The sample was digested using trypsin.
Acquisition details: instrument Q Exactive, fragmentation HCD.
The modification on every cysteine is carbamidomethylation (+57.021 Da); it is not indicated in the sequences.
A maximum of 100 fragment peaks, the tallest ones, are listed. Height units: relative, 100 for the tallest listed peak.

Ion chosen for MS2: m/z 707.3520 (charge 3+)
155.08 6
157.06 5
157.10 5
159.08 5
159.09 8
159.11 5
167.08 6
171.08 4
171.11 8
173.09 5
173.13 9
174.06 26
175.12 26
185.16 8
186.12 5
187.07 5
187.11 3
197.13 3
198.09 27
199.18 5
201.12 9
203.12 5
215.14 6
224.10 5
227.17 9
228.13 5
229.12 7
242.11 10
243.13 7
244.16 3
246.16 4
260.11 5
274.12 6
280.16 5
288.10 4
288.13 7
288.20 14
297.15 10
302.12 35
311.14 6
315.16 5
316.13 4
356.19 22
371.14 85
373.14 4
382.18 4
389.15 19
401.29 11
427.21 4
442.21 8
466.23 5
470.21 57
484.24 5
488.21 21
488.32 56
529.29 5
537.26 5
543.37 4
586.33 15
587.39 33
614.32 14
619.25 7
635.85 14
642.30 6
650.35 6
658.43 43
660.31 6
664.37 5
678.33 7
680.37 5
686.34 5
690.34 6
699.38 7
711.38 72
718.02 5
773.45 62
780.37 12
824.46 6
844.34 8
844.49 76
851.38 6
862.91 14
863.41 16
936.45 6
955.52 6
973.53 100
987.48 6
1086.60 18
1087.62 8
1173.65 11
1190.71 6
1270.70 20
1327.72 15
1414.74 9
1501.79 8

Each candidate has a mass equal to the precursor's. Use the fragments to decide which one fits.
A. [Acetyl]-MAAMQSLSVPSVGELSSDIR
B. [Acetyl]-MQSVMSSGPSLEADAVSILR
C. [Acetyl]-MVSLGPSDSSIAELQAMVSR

It's B: [Acetyl]-MQSVMSSGPSLEADAVSILR.

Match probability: 99%
Ions assigned: 155.08 -> GP internal; 159.08 -> AD-CO internal; 159.11 -> SV-CO internal; 171.11 -> AV internal; 173.13 -> SL-CO internal; 174.06 -> b1; 175.12 -> y1; 187.07 -> AD internal; 187.11 -> SV internal; 199.18 -> IL-CO internal; 201.12 -> SL internal; 215.14 -> LE-CO internal; 224.10 -> SGP-H2O internal; 227.17 -> IL internal; 242.11 -> SGP internal; 243.13 -> LE internal; 274.12 -> a2; 288.20 -> y2; 297.15 -> QSV-H2O internal; 302.12 -> b2; 315.16 -> QSV internal; 371.14 -> b3-H2O; 389.15 -> b3; 401.29 -> y3; 427.21 -> PSLE internal; 470.21 -> b4-H2O; 488.21 -> b4; 488.32 -> y4; 587.39 -> y5; 619.25 -> b5; 635.85 -> y12++; 658.43 -> y6; 664.37 -> y13++; 773.45 -> y7; 844.49 -> y8; 955.52 -> y9-H2O; 973.53 -> y9; 1086.60 -> y10; 1173.65 -> y11; 1270.70 -> y12; 1327.72 -> y13; 1414.74 -> y14; 1501.79 -> y15